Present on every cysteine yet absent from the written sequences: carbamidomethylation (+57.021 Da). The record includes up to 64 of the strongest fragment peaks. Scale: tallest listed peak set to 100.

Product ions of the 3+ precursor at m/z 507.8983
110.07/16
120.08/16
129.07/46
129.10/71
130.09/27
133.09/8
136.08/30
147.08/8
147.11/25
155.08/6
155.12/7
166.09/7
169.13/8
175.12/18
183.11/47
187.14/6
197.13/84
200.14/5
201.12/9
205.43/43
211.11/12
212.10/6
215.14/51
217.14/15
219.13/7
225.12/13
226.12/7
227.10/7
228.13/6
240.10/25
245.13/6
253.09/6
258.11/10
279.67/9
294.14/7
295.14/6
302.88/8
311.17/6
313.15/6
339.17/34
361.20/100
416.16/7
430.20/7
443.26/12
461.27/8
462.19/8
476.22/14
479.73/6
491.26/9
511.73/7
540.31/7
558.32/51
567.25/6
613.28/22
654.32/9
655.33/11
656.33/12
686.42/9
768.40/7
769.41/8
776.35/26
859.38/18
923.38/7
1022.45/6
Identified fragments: y1 175.12; y2 361.20; y3 476.22; y4 613.28; y5 776.35; y6 923.38; y6^2 462.19; y7 1022.45; y7^2 511.73; y6-CH4SO 859.38; y6-CH4SO^2 430.20; y7-CH4SO^2 479.73; y8-NH3^2 567.25; b2-H2O 225.12; a2 215.14; int YHD 416.16; imm. H 110.07; imm. Y 136.08
Interpretation: EIEQVM(ox)YHDWR
P(correct): 99%
Other possibilities: nothing close
Calculated mass: 1520.6718 Da; Protein: Small ribosomal subunit protein mS34 (Mrps34, Q9JIK9); Position in protein: 130-140; Organism: Mus musculus; Stretches of unproven order: E1-Q4

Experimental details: Sample species: Mus musculus. Recorded for this sample: genotype: wild type; treatment: IgG control pull-down. Protease for the digest: trypsin. The spectra come from Q Exactive, and fragmentation was by HCD.